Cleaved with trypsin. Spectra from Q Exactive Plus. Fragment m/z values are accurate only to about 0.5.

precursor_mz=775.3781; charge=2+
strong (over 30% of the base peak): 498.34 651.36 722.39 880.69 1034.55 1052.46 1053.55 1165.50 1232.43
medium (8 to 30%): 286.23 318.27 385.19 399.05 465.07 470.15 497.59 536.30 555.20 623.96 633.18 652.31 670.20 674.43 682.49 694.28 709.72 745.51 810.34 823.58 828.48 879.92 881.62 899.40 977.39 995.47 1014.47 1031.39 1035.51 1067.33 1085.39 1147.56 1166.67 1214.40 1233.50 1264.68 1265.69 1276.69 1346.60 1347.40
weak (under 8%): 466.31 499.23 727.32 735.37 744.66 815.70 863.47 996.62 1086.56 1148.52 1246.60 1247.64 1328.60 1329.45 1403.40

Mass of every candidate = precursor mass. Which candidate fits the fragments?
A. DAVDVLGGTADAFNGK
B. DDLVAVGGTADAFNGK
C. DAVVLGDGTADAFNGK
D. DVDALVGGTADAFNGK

The answer is C. b and y ions matched in the spectrum: 20 for A, 16 for B, 26 for C and 16 for D.

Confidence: 99%
Identified fragments:
m/z 286.23: b3
m/z 318.27: y3
m/z 385.19: b4
m/z 498.34: b5
m/z 499.23: b5 13C
m/z 536.30: y5
m/z 555.20: b6
m/z 623.96: y13-H2O²⁺
m/z 651.36: y6
m/z 682.49: y14²⁺
m/z 722.39: y7
m/z 727.32: b8
m/z 810.34: b9-H2O
m/z 828.48: b9
m/z 863.47: y9-NH3
m/z 880.69: y9
m/z 881.62: y9 13C
m/z 899.40: b10
m/z 995.47: y10
m/z 1014.47: b11
m/z 1052.46: y11
m/z 1053.55: y11 13C
m/z 1085.39: b12
m/z 1086.56: b12 13C
m/z 1147.56: y12-H2O
m/z 1165.50: y12
m/z 1166.67: y12 13C
m/z 1232.43: b13
m/z 1233.50: b13 13C
m/z 1246.60: y13-H2O
m/z 1247.64: y13-NH3
m/z 1264.68: y13
m/z 1265.69: y13 13C
m/z 1328.60: b14-H2O
m/z 1346.60: b14